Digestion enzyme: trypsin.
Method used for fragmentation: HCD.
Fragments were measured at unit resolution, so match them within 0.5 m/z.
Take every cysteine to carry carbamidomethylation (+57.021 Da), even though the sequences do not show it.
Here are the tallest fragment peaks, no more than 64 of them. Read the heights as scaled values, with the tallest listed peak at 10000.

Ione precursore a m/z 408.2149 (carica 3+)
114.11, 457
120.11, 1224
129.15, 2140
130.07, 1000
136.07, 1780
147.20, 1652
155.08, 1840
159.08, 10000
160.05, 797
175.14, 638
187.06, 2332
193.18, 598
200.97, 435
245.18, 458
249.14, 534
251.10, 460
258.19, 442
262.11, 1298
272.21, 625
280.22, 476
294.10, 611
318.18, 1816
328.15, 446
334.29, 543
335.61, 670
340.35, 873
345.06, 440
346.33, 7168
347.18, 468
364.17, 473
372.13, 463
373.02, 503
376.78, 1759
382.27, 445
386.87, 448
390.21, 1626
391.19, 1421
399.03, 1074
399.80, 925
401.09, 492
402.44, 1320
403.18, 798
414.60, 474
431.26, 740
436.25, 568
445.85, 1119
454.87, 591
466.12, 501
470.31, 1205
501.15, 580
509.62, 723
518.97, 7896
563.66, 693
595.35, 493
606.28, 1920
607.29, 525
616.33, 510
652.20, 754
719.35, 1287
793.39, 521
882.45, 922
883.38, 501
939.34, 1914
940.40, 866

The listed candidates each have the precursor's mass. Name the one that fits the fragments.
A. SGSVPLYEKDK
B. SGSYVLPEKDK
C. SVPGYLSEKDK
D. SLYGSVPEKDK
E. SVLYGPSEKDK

Option C.

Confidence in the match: near certain, 99%
Labelled peaks: y1-H2O = 129.15 | Imm-Y = 136.07 | y1 = 147.20 | a2 = 159.08 | b2 = 187.06 | y2 = 262.11 | y9+++ = 346.33 | y3 = 390.21 | p-H2O+++ = 402.44 | y8++ = 470.31 | y9++ = 518.97 | y5 = 606.28 | y5 isotope = 607.29 | y6 = 719.35 | y7 = 882.45 | y7 isotope = 883.38 | y8 = 939.34 | y8 isotope = 940.40